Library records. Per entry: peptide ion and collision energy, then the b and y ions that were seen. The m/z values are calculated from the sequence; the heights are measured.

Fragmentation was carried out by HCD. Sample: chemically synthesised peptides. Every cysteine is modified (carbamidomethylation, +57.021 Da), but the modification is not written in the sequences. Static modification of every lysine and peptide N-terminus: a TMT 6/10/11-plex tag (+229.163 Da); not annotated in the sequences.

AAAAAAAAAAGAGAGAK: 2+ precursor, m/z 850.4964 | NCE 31
301.207 29 b1
372.244 32 b2
376.276 100 y1
443.282 39 b3
504.334 26 y3
514.319 48 b4
585.356 40 b5
632.393 34 y5
656.393 47 b6
703.430 17 y6
727.430 50 b7
760.451 52 y7
798.467 56 b8
831.489 40 y8
869.504 26 b9
902.526 32 y9
940.541 30 b10
973.563 28 y10
997.563 11 b11
1044.600 27 y11
1068.600 13 b12
1115.637 27 y12
1186.674 16 y13

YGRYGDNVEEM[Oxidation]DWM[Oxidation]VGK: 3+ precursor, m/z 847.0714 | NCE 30
303.682 4 b3++
340.204 2 y4++
376.276 17 y1
385.213 1 b4++
393.234 4 b1
433.297 75 y2
450.255 1 b2
471.238 100 b6++
528.259 11 b7++
532.366 60 y3
577.793 8 b8++
606.356 2 b3
642.315 37 b9++
679.401 25 y4
706.836 43 b10++
769.419 2 b4
780.354 11 b11++
837.867 83 b12++
865.480 31 y5
885.897 4 y13++
930.907 22 b13++
941.468 14 b6
980.507 9 y6
1004.424 15 b14++
1053.959 6 b15++
1055.511 3 b7
1082.469 3 b16++
1127.543 23 y7
1154.579 5 b8
1256.585 4 y8
1283.622 8 b9
1385.628 2 y9
1412.664 6 b10
1674.727 3 b12

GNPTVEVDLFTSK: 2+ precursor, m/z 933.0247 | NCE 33
287.192 26 b1
376.276 41 y1
401.235 100 b2
463.308 40 y2
498.287 10 b3
564.355 44 y3
599.335 34 b4
698.403 33 b5
711.424 39 y4
824.508 59 y5
827.446 45 b6
926.514 20 b7
939.535 30 y6
1038.603 22 y7
1041.541 66 b8
1154.625 23 b9
1167.646 26 y8
1266.714 14 y9
1301.694 12 b10
1464.815 27 y11